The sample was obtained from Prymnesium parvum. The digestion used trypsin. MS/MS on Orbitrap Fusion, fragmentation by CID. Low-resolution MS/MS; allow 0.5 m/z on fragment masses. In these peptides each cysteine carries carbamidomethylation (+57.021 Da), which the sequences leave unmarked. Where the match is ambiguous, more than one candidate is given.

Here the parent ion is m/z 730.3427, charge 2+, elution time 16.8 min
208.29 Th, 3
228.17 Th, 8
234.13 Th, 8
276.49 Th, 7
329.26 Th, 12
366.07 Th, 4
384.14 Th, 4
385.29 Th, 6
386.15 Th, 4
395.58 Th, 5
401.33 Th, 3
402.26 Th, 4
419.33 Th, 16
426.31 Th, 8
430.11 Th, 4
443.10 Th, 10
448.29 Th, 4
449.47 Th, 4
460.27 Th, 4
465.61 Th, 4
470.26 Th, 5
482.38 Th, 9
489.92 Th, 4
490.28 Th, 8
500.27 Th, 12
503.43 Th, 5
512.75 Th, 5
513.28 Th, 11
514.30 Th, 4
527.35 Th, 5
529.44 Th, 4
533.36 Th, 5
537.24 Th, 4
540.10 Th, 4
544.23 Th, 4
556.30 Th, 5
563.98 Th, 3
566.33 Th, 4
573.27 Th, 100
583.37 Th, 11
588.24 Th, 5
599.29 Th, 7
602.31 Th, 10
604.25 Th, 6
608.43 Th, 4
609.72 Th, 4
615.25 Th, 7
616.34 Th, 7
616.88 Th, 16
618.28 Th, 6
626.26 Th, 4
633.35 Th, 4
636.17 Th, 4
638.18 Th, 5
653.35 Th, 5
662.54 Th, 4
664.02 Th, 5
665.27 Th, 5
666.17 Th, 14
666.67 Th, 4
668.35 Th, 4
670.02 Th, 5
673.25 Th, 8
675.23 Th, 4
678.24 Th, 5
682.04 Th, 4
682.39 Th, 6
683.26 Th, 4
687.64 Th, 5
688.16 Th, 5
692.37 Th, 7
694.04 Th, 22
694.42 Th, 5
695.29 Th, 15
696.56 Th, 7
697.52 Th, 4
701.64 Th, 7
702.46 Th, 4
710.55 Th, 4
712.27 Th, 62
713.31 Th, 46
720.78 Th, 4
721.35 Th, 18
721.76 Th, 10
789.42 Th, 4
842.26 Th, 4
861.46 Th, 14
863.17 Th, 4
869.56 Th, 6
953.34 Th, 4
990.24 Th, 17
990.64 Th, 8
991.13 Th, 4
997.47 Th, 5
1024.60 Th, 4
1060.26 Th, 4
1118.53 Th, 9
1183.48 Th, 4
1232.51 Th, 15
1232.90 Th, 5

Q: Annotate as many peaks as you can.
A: {"b2": 228.17, "y2": 234.13, "y4-H2O": 401.33, "y4-NH3": 402.26, "y4": 419.33, "b4": 470.26, "y5": 490.28, "b5": 599.29, "y12^2": 616.88, "y7": 618.28, "b6-H2O": 695.29, "precursor-H2O^2": 721.35, "b7": 842.26, "y9": 861.46, "b9-NH3": 953.34, "y10": 990.24, "y11": 1118.53, "y12": 1232.51}

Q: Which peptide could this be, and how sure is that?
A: NINQENEGAANASK, probability 90%

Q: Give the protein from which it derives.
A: RecF/RecN/SMC N-terminal domain-containing protein (AB1Y20_023134, A0AB34JFV5), residues 836 to 849.

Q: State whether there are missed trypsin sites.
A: Missed cleavages: none.

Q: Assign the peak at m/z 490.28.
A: The identity of the m/z 490.28 peak is y5: the last 5 residues (ANASK), charge 1+.

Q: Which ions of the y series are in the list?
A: y2, y4, y5, y7, y9, y10, y11 and y12.